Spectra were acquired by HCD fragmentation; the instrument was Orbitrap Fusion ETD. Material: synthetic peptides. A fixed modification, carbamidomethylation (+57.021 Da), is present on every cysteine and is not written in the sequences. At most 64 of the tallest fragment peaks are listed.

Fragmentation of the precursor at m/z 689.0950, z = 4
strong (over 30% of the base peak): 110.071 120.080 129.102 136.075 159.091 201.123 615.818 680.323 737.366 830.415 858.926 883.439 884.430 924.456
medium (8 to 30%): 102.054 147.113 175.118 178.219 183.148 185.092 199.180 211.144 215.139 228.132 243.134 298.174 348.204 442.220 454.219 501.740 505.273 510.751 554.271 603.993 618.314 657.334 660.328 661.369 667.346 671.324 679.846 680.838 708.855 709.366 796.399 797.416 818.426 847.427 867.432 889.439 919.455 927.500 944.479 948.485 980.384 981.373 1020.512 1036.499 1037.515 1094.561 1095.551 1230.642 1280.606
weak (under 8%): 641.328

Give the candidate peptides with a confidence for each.
1. PRQGDLEAGLGWGWPLHPGSNQGAPR (confident)

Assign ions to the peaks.
102.05,imm E
110.07,imm H
159.09,imm W
175.12,y1
183.15,int PL-CO
211.14,int PL
215.14,int LE-CO
228.13,int GLG
243.13,int LE
348.20,int PLH
442.22,y9²⁺
454.22,b9-NH3²⁺
501.74,y10-H2O²⁺
510.75,y10²⁺
554.27,b5
615.82,y12²⁺
660.33,b13-H2O²⁺
667.35,b6
708.86,y13²⁺
709.37,y13²⁺ isotope
737.37,y14²⁺
796.40,b7
830.42,y15²⁺
858.93,y16²⁺
867.43,b8
883.44,y9
884.43,y9 isotope
924.46,b9
1020.51,y10
1037.52,b10
1094.56,b11
1095.55,b11 isotope
1230.64,y12
1280.61,b12

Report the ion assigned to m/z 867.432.
m/z 867.432, ion b8, the first 8 residues (PRQGDLEA), charge 1+.